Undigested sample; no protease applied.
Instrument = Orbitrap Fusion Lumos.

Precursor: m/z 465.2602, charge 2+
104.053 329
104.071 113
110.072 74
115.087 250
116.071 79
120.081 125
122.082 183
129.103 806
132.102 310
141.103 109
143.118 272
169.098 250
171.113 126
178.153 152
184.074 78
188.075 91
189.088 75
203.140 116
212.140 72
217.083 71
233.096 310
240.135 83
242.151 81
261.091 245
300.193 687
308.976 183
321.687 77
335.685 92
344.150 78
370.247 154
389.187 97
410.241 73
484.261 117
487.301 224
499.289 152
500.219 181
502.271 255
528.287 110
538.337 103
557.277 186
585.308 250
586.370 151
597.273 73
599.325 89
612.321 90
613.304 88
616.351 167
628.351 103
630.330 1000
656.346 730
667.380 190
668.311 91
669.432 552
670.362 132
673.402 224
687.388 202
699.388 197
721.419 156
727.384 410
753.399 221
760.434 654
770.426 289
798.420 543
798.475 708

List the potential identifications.
1. MEKIQPAL 0.99

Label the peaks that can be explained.
imm M (104.053) | y(1) (132.102) | internal PA-CO (141.103) | internal PA (169.098) | y(2) (203.140) | a(2) (233.096) | internal IQ (242.151) | b(2) (261.091) | y(3) (300.193) | internal KIQ (370.247) | b(3) (389.187) | y(4)-H2O (410.241) | b(4)-H2O (484.261) | internal EKIQ (499.289) | b(4) (502.271) | b(5)-H2O (612.321) | b(5)-NH3 (613.304) | b(5) (630.330) | y(6) (669.432) | a(6) (699.388) | b(6) (727.384) | a(7) (770.426) | b(7) (798.420) | y(7) (798.475)

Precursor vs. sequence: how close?
+0.7 ppm, based on a calculated m/z of 465.2599.

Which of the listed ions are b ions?
b2, b3, b4, b5, b6 and b7.